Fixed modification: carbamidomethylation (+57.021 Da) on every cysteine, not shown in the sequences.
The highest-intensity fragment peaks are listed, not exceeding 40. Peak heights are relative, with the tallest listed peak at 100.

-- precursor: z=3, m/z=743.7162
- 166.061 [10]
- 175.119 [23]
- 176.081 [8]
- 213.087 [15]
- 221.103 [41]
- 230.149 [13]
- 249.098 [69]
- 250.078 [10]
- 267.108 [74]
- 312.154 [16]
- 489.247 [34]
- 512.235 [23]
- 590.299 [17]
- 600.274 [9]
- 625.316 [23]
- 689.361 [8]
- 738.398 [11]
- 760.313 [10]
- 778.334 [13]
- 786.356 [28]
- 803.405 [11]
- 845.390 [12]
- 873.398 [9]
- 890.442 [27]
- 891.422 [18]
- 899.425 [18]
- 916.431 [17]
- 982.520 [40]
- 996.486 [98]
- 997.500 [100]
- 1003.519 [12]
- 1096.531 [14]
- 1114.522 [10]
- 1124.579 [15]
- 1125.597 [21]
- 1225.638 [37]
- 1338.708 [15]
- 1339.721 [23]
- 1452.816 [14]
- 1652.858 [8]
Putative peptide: EHPDVAELLTKPIWYFDR
Confidence: 99%
Other candidates: -
PTMs: none | Share of listed intensity explained: 56% | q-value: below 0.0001 | Protein: TauD/TfdA-like domain-containing protein (SMACR_02737, A0A8S9A6P8) | Location: 237-254 | Stretches of unproven order: E1-H2, P3-E7, Y15-D17
Marked peaks:
y7 996.486
b2 267.108
b2-H2O 249.098
y9 1225.638
y5 786.356
PDVAEL internal 625.316
y10 isotope 1339.721
PDVAE internal 512.235
y1 175.119
y6 899.425
b8 891.422
PDV internal 312.154
y8 1124.579
PD internal 213.087
y10 1338.708
b7 778.334
TK internal 230.149
b7-H2O 760.313
b8-H2O 873.398
y4 600.274
Probably co-isolated: YPNGNWIAPTIISNVTPNMK (3+), giving y4 489.247, y5 590.299, y6 689.361, y7 803.405, b7 845.390, y8 890.442, b8 916.431, y9 1003.519, b10 1114.522

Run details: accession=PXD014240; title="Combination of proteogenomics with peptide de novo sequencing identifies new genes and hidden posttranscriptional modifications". The biological material was derived from Sordaria macrospora. Sample conditions: strain: R19027 (wild type); genotype: wild type; genome: PRJNA391581; material: mycelium; time: 7 days; medium: BMM liquid medium; method: trypsin digestion, pH 8. Cleaved with trypsin.